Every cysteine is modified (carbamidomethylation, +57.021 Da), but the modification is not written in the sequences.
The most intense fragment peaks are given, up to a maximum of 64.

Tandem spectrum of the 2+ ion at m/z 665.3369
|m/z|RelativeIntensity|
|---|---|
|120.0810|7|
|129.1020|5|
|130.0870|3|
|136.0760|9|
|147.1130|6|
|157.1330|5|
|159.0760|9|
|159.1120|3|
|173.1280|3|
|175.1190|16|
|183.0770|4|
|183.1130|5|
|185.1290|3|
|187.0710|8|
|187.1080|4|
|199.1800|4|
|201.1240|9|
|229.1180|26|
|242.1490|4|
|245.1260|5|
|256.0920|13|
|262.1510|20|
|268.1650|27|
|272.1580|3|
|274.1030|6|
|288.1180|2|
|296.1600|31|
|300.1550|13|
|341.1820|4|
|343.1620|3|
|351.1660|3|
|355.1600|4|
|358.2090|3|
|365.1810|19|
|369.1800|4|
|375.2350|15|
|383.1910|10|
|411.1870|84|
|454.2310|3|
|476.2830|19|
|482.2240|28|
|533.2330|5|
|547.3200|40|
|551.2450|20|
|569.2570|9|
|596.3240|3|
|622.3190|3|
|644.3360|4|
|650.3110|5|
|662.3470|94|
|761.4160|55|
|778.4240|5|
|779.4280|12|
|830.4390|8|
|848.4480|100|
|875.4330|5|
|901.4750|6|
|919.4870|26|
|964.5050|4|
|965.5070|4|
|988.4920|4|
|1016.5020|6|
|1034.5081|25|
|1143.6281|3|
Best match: [Gln->pyro-Glu]-QAIDASVDATLSR
Estimated probability: 0.99
Alternative assignments: none
Mass error: +1.5 ppm; Explained intensity: 86%; Protein match: Ysc84 actin-binding domain-containing protein (C7S16_1003, A0AAW9D559); Location: 42-54; Species: Burkholderia thailandensis; Observed mass: 1328.659 Da; Order not fixed by the main ion series: Q1-A2
What each peak is:
157.1330 → internal AI-CO
159.0760 → internal AS
159.1120 → internal SV-CO
173.1280 → internal LS-CO
175.1190 → y1
183.0770 → b2
183.1130 → internal LS-H2O
185.1290 → internal AI
187.0710 → internal DA
187.1080 → internal SV
201.1240 → internal LS
229.1180 → internal ID
245.1260 → y2-NH3
256.0920 → internal DAS-H2O
262.1510 → y2
268.1650 → a3
274.1030 → internal DAS
288.1180 → internal DAT
296.1600 → b3
300.1550 → internal AID
358.2090 → y3-NH3
375.2350 → y3
383.1910 → a4
411.1870 → b4
454.2310 → a5
476.2830 → y4
482.2240 → b5
547.3200 → y5
551.2450 → b6-H2O
569.2570 → b6
644.3360 → y6-H2O
650.3110 → b7-H2O
662.3470 → y6
761.4160 → y7
830.4390 → y8-H2O
848.4480 → y8
901.4750 → y9-H2O
919.4870 → y9
1016.5020 → y10-H2O
1034.5081 → y10

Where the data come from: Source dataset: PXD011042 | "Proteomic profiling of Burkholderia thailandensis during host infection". Organisms in this study: Homo sapiens and Burkholderia thailandensis. Conditions of this sample: extract: total lysate (input); fraction: gel band 9. Enzyme: trypsin. Data acquired on Q Exactive.